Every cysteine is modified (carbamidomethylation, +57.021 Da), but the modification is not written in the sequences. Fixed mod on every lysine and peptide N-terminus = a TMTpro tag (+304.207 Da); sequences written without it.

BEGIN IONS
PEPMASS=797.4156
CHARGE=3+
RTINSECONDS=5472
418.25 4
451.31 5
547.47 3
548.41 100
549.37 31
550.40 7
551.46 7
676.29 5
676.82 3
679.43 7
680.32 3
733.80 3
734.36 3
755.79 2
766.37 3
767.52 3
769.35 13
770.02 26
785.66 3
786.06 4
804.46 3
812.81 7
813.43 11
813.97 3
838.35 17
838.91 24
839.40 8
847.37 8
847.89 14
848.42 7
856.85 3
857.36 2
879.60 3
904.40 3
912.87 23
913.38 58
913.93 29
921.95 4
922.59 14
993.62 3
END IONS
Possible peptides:
- LSFNLNGDWDASSMPK | 90%
Calculated mass: 2389.2233 Da; Backbone bonds with an ion: 7 of 15; Source protein: D-alanyl-D-alanine carboxypeptidase (KY5_7901, A0A291QMI9); Residues: 363-378; Observed mass: 2389.225 Da
Identified fragments: 418.25 (b1) | 451.31 (y1) | 548.41 (y2) | 549.37 (y2 isotope) | 679.43 (y3) | 680.32 (y3 isotope) | 769.35 (b11++) | 847.89 (b13-H2O++ or b13-NH3++) | 879.60 (b5) | 913.38 (b14-H2O++) | 921.95 (b14++) | 993.62 (b6)

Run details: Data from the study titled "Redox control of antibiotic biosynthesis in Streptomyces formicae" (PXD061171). Sample organism: Streptomyces formicae. Experimental condition: material: whole-cell biomass; medium: SFM agar; time: 5 days growth. Protease used: trypsin. The instrument in this experiment was Orbitrap Eclipse; ions were fragmented by CID. Expect fragment mass errors of up to 0.5 m/z.